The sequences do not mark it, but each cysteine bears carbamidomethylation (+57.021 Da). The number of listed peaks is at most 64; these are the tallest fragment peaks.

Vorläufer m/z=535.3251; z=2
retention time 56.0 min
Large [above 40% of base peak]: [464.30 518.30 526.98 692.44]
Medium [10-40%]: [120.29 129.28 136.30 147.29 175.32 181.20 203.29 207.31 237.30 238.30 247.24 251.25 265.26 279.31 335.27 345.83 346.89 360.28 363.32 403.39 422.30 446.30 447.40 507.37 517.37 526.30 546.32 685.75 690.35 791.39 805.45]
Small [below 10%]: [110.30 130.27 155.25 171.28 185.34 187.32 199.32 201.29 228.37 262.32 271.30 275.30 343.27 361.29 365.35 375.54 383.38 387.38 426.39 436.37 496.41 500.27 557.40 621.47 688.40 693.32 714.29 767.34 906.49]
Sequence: YTIPVLHVK 99%
Mass error: +2.3 ppm | Backbone bonds with an ion: 6 of 8 | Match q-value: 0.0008 | Neutral mass: 1068.636 Da | Order not fixed by the main ion series: P4-V5, H7-V8
Peak assignments: 110.30 = H immonium | 147.29 = y1 | 237.30 = a2 | 247.24 = b2-H2O | 265.26 = b2 | 346.89 = y6²⁺ | 360.28 = b3-H2O | 365.35 = y3-H2O | 383.38 = y3 | 403.39 = y7²⁺ | 496.41 = y4 | 526.30 = precursor-H2O²⁺ | 692.44 = y6 | 693.32 = y6 iso1 | 805.45 = y7 | 906.49 = y8

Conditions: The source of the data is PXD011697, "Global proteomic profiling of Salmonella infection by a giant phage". organism=Salmonella phage SPN3US. Cells pelleted, boiled in SDS buffer, separated on 12% SDS-PAGE, each lane cut into six slices, reduced (TCEP), alkylated (iodoacetamide), trypsin digested in gel; HPLC-ESI-MS/MS on Orbitrap Fusion Lumos. Sample details: material: cells; medium: M9CA medium with glucose. Protease for the digest: trypsin. Spectra were acquired on Orbitrap Fusion Lumos. Fragment tolerance: 0.5 m/z.